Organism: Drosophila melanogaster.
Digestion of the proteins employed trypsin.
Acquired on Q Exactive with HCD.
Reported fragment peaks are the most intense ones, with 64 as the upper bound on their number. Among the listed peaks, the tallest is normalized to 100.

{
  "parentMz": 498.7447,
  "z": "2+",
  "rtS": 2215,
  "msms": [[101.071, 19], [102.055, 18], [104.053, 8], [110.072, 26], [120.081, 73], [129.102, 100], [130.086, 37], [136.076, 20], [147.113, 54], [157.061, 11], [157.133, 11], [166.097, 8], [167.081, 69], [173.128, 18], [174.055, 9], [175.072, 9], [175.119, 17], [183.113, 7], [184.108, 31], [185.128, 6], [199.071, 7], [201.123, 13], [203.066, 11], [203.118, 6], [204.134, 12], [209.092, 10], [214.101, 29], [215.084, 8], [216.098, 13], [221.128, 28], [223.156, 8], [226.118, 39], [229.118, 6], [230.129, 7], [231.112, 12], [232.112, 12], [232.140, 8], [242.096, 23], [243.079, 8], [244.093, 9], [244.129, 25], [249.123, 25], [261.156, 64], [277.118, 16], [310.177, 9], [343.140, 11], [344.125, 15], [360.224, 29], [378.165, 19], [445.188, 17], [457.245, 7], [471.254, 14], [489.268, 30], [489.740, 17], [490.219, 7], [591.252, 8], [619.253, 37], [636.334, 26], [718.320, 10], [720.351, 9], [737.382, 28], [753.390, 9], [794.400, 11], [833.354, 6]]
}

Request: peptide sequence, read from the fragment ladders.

The precursor has m/z 498.7447 and charge 2+, which gives a neutral mass of 995.475 Da.

The y ladder begins at 19.018 (water plus a proton) and is read from the C-terminus:
y1 147.113: +128.095 = K
y2 261.156: +114.043 = N
y3 360.224: +99.068 = V
y4 489.268: +129.044 = E
y5 636.334: +147.066 = F
y6 737.382: +101.048 = T
MH+ exceeds the last y ion by 259.10, corresponding to possibly C + R, or M + Q

Result: (259.10 Da)TFEVNK, incomplete where a mass is shown.

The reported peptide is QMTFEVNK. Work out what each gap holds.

Gap 259.10 -> QM (259.099)
Whole peptide: calculated 995.475 Da, measured 995.475.

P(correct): 99%
Peak assignments:
y1	147.113
y2	261.156
y3	360.224
y4	489.268
y5	636.334
y6	737.382
y1-H2O	129.102
y1-NH3	130.086
y2-NH3	244.129
y4-H2O	471.254
y6-NH3	720.351
b2-H2O	242.096
b2-NH3	243.079
b3-H2O	343.140
b3-NH3	344.125
b5-H2O	619.253
b6-H2O	718.320
b7-NH3	833.354
a1	101.071
a2	232.112
parent-H2O++	489.740
internal-EV-CO	201.123
internal-TF-CO	221.128
internal-EV	229.118
internal-TF-H2O	231.112
internal-TF	249.123
internal-FE	277.118
internal-TFE	378.165
imm(E)	102.055
imm(M)	104.053
imm(F)	120.081